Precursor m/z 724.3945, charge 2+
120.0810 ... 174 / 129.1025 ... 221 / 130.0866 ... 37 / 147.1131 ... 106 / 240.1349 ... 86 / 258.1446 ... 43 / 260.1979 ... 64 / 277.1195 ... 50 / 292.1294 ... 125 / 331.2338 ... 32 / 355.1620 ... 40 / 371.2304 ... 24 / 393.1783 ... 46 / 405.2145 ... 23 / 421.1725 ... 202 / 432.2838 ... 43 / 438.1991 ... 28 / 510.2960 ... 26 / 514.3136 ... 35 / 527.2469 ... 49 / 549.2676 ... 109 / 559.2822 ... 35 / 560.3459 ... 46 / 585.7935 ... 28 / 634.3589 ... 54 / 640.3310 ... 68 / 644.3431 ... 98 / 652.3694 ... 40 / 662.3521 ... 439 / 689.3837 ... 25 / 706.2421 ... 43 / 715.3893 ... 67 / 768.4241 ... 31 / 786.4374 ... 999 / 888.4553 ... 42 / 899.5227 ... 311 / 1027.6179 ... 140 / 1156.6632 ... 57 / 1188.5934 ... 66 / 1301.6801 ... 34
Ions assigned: 120.0810 F immonium | 129.1025 y1-H2O | 130.0866 y1-NH3 | 147.1131 y1 | 240.1349 int EK-H2O | 258.1446 int EK | 260.1979 y2 | 277.1195 int FE | 292.1294 b3 | 331.2338 y3 | 355.1620 int PEQ | 371.2304 int EKI | 393.1783 a4 | 405.2145 int FEK | 421.1725 b4 | 432.2838 y4 | 514.3136 y9++ | 527.2469 int PEQTA | 549.2676 b5 | 559.2822 b10++ | 560.3459 y5 | 585.7935 b11-H2O++ | 634.3589 a6 | 640.3310 int PEQTAL | 644.3431 b6-H2O | 652.3694 y11++ | 662.3521 b6 | 689.3837 y6 | 715.3893 precursor-H2O++ | 768.4241 y7-H2O | 786.4374 y7 | 888.4553 b8 | 899.5227 y8 | 1027.6179 y9 | 1156.6632 y10 | 1188.5934 b11 | 1301.6801 b12
Hits:
#1 SGFEKIPEQTALK, probability 0.99
Molecular formula: C65H106N16O21 | Precursor mass error: +1.8 ppm | Share of listed intensity explained: 98% | Bond coverage: 11 of 12 | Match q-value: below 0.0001 | Protein: Methyl-accepting chemotaxis protein (MMP0413, Q6M058) | Position in protein: 140-152 | Observed mass: 1446.774 Da

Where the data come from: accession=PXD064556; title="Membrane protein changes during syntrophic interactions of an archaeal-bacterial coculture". Organisms in this study: Nitratidesulfovibrio vulgaris str. Hildenborough and Methanococcus maripaludis S2. Recorded for this sample: treatment: monoculture; material: whole cells; medium: CCMA medium, anaerobic, 37 °C; time: stationary phase. Digest: trypsin. Acquired on Orbitrap Exploris 480 with HCD.